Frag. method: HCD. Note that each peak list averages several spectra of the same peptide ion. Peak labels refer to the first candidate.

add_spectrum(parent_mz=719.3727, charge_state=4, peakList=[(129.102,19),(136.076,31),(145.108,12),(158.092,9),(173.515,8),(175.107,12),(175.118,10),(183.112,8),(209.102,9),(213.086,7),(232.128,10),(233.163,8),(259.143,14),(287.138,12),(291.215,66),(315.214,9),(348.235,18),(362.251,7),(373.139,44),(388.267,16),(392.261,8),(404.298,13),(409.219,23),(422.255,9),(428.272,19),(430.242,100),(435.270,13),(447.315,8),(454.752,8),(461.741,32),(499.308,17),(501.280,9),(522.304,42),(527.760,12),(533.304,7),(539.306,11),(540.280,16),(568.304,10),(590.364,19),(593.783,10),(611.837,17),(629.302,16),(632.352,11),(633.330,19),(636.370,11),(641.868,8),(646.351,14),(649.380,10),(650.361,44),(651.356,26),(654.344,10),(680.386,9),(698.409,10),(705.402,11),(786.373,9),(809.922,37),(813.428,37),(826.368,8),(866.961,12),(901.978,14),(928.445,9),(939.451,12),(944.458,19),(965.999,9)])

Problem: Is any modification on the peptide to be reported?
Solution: Yes. The peptide carries the following: an iTRAQ 4-plex tag on the N-terminus.

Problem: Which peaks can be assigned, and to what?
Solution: 136.08 imm. Y, 145.11 whole tag, 158.09 y1-NH3, 175.12 y1, 213.09 int PD, 315.21 b2, 409.22 y3, 430.24 b3, 454.75 b7²⁺, 522.30 y4, 527.76 y8-H2O²⁺, 540.28 b13³⁺, 632.35 y5-H2O, 633.33 y5-NH3, 650.36 y5, 651.36 y5 isotope, 654.34 b10²⁺, 680.39 b5, 809.92 b13²⁺, 813.43 y6, 901.98 b15²⁺, 944.46 y7, 966.00 b16²⁺

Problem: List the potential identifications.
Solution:
- [+144.1021]-GLDHLLDENRVPDLAQMYQLFSR, 0.99

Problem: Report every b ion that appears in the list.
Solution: b2, b3, b5, b7, b10, b13, b15 and b16.

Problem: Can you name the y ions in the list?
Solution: y1, y3, y4, y5, y6 and y7.

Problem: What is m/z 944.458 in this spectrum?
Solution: Peak at m/z 944.458, assigned y7: the last 7 residues (MYQLFSR), charge 1+.